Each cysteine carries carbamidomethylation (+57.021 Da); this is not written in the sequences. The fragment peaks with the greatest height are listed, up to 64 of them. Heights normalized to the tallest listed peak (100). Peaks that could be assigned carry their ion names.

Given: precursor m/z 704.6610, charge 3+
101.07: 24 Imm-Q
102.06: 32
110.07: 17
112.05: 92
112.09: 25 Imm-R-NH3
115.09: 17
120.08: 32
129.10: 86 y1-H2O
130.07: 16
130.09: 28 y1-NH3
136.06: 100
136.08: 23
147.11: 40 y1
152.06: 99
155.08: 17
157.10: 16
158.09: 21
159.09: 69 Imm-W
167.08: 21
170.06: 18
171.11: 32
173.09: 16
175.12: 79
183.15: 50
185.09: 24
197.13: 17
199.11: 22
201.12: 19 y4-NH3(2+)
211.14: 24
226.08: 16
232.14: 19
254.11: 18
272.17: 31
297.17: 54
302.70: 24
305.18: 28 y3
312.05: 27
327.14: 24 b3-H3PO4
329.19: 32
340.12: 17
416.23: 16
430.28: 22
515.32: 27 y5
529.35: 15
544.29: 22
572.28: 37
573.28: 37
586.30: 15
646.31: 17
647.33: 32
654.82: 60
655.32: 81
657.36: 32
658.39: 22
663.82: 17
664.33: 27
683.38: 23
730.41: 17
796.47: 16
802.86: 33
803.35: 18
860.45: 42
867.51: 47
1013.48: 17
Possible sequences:
1) WAS[Phospho]PSKQPQRPSS[Phospho]PLGTK, less likely, 30%
2) WAS[Phospho]PS[Phospho]KQPQRPSSPLGTK, less likely, 15%
3) WAS[Phospho]PSKQPQRPS[Phospho]SPLGTK, less likely, 5%
The fragments leave the site open.
Measured neutral mass: 2110.961 Da

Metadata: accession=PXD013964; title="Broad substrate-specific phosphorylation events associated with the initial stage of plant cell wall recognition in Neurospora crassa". Sample species: Neurospora crassa. Sample details: strain: FGSC 2489; genotype: wild type; medium: Vogel's salts, pre-grown on 2% sucrose; treatment: D-xylose; dose: 2 mM; time: 2 minute; extract: IMAC phosphopeptide enrichment. enzyme=trypsin. Spectra were acquired on Q Exactive.